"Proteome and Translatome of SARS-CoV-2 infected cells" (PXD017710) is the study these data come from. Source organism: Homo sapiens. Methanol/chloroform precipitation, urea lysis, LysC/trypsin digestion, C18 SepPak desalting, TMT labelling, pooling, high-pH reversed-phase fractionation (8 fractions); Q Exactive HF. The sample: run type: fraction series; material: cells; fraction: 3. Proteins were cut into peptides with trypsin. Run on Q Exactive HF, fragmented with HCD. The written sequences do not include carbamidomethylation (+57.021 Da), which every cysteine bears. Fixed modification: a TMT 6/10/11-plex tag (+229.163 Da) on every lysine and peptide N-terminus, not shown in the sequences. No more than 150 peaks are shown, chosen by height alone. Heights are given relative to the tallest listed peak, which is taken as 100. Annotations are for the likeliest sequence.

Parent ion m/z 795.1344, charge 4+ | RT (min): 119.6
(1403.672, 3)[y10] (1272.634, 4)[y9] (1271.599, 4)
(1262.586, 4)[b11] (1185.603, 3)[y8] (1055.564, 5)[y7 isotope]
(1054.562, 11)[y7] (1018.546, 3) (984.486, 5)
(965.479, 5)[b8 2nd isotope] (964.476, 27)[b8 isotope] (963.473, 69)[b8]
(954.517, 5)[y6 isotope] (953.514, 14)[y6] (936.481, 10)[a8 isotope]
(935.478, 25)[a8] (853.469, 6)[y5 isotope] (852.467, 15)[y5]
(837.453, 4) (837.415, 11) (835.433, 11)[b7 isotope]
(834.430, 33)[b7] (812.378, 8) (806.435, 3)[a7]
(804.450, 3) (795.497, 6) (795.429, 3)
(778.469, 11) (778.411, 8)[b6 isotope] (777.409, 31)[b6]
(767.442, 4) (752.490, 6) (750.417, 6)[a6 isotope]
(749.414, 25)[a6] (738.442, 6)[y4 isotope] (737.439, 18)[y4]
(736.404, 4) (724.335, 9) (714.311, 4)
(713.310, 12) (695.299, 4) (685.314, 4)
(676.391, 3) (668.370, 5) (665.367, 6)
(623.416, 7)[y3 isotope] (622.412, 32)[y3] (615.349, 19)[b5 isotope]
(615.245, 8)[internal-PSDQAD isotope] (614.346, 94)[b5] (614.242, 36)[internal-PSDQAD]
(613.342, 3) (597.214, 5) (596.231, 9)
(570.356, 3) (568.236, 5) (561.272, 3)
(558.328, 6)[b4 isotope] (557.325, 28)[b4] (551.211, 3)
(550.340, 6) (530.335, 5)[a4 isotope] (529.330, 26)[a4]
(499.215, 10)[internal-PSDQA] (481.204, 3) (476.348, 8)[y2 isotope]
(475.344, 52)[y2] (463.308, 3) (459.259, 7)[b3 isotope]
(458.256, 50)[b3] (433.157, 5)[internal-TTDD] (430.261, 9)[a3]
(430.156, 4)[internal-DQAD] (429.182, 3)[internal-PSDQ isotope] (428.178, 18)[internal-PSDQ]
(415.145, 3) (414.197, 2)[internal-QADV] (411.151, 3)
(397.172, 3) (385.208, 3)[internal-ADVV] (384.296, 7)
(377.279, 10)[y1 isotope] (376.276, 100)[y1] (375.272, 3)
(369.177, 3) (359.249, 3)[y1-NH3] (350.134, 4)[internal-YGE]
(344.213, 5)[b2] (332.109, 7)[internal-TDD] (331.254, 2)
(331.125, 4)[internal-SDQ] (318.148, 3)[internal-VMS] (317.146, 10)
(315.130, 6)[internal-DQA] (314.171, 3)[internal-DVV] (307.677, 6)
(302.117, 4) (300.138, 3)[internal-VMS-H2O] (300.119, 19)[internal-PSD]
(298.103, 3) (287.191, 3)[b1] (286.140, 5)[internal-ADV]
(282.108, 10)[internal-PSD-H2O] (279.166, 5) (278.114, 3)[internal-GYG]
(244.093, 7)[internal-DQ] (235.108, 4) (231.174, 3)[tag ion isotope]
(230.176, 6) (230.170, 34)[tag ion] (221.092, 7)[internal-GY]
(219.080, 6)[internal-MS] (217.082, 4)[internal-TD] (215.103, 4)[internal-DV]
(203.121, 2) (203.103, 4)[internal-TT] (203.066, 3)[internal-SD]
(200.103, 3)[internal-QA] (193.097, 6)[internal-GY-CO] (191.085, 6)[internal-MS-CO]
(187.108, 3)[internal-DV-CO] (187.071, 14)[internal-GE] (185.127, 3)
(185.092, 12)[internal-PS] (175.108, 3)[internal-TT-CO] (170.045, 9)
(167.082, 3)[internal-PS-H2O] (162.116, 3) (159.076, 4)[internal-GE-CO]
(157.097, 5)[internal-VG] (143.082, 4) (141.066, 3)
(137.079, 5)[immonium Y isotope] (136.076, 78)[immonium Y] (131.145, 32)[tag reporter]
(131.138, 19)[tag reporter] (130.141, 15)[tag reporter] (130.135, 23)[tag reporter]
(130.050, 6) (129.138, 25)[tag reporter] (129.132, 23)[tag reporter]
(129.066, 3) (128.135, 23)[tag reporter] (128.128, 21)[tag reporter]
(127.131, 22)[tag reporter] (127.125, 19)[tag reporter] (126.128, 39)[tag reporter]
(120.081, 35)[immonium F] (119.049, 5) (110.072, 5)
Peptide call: GGNVGYGEPSDQADVVMSMTTDDFVK
Match confidence: 0.99
PTMs: only the fixed ones
Chemical formula: C130[13C]8H215N31[15N]2O48S2
Precursor mass error: +1.2 ppm
Matched intensity: 85%
Bond coverage: 19 of 25
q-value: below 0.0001
Protein match: Hydroxysteroid dehydrogenase-like protein 2 (HSDL2, Q6YN16)
Location: 353-378
Protein's organism: Homo sapiens
Precursor neutral mass: 3176.508 Da
Order taken from the database: P9-D11, Q12-V16